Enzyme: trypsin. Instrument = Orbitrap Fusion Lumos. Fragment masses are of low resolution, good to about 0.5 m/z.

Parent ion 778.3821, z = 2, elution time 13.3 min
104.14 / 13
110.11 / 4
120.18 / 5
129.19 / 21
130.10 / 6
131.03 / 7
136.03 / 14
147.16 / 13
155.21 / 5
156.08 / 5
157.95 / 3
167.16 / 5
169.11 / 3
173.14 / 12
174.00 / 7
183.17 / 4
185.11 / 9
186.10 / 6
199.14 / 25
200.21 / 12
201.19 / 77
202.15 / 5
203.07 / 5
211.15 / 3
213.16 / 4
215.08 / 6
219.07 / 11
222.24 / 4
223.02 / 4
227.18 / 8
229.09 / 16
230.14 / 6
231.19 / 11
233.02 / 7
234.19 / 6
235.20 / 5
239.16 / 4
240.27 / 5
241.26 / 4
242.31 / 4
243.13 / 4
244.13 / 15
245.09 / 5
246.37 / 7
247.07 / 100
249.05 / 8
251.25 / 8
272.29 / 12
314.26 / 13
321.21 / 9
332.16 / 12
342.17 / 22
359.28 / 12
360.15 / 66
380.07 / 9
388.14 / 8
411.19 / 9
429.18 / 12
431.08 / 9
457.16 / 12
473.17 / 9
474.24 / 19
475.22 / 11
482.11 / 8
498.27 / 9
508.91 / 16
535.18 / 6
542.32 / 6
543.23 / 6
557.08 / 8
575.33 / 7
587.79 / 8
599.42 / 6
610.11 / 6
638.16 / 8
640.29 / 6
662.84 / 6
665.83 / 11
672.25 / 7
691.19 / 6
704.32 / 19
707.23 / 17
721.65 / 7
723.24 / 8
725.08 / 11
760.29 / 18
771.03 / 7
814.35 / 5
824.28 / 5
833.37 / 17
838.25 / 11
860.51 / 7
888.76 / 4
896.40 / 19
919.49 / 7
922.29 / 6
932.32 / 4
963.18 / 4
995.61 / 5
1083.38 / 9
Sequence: MDILSYEETDIVK (99%)
Modified residues: none | Elemental formula: C68H110N14O25S | Calculated monoisotopic mass: 1554.7487 Da | Matched intensity: 35% | Backbone bonds with an ion: 9 of 12 | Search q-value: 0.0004 | Observed mass: 1554.750 Da | Order not fixed by the main ion series: M1-D2, S5-Y6, I11-V12
Fragment matches: 147.16 [y1] | 359.28 [y3] | 474.24 [y4] | 575.33 [y5] | 704.32 [y6] | 833.37 [y7] | 1083.38 [y9] | 247.07 [b2] | 360.15 [b3] | 473.17 [b4] | 723.24 [b6] | 129.19 [y1-H2O] | 229.09 [b2-H2O] | 342.17 [b3-H2O] | 219.07 [a2] | 332.16 [a3] | 136.03 [immonium Y]